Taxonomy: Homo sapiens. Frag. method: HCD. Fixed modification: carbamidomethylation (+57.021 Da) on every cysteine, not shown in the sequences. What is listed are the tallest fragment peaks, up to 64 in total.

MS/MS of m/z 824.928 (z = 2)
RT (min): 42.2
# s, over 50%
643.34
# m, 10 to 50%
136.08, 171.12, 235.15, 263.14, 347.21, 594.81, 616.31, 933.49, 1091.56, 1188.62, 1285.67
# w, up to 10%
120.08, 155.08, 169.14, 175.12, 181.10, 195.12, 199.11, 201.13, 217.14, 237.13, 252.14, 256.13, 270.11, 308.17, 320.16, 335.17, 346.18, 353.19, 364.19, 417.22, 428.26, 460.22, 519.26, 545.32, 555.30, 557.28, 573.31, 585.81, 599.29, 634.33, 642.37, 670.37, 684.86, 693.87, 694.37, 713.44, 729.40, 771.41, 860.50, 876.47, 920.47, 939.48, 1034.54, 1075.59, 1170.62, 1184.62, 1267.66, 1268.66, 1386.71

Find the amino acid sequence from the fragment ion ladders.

The precursor ion at m/z 824.928 carries charge 2+, so its neutral mass is 1647.841 Da.

Reading the y ions from the C-terminus, with water plus a proton (19.018) as the start:
y1 175.12: +156.10 = R
y3 347.21: +172.09 = a gap, perhaps A + T
y5 519.26: +172.05 = a gap, perhaps D + G
y6 616.31: +97.05 = P
y7 729.40: +113.09 = L/I
y8 876.47: +147.07 = F
y9 933.49: +57.02 = G
y10 1034.54: +101.05 = T
y11 1091.56: +57.02 = G
y12 1188.62: +97.06 = P
y13 1285.67: +97.05 = P
y14 1386.71: +101.04 = T
Subtract the last y ion from the whole peptide (MH+): 262.14 = a gap, perhaps V + Y

Series: b; read from: N-terminus; start: a proton (1.007):
b2 263.14: +262.13 = a gap, perhaps V + Y
b3 364.19: +101.05 = T
b? 920.47: +556.28 = a stretch of undetermined residues

Combined: (262.13 Da)TPPGTGFLP(172.05 Da)(172.09 Da)R. These steps give only the mass of each gap. Any L could be I.

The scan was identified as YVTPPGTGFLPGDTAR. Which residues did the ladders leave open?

The gap of 262.13 is YV, calculated 262.132.
The gap of 172.05 is GD, calculated 172.048.
The gap of 172.09 is TA, calculated 172.085.
Peptide mass: 1647.826 Da (calculated).

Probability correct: 0.99
Peak annotations: immonium F at 120.08, immonium Y at 136.08, internal PG at 155.08, internal TP-CO at 171.12, y1 at 175.12, internal TP-H2O at 181.10, internal PP at 195.12, internal TP at 199.11, internal VT at 201.13, a2 at 235.15, internal PPG at 252.14, internal PGT at 256.13, b2 at 263.14, internal PGD at 270.11, b3-H2O at 346.18, y3 at 347.21, internal TPPG at 353.19, b3 at 364.19, internal PGTGF at 460.22, y5 at 519.26, internal PPGTGF at 557.28, internal PGTGFL at 573.31, y12-H2O++ at 585.81, y12++ at 594.81, y6-NH3 at 599.29, y6 at 616.31, y13-H2O++ at 634.33, y13++ at 643.34, y14-H2O++ at 684.86, y14++ at 693.87, y14++ M+1 at 694.37, y7 at 729.40, y8 at 876.47, b9 at 920.47, y9 at 933.49, y10 at 1034.54, y11 at 1091.56, y12-H2O at 1170.62, y12 at 1188.62, y13-H2O at 1267.66, y13-H2O M+1 at 1268.66, y13 at 1285.67, y14 at 1386.71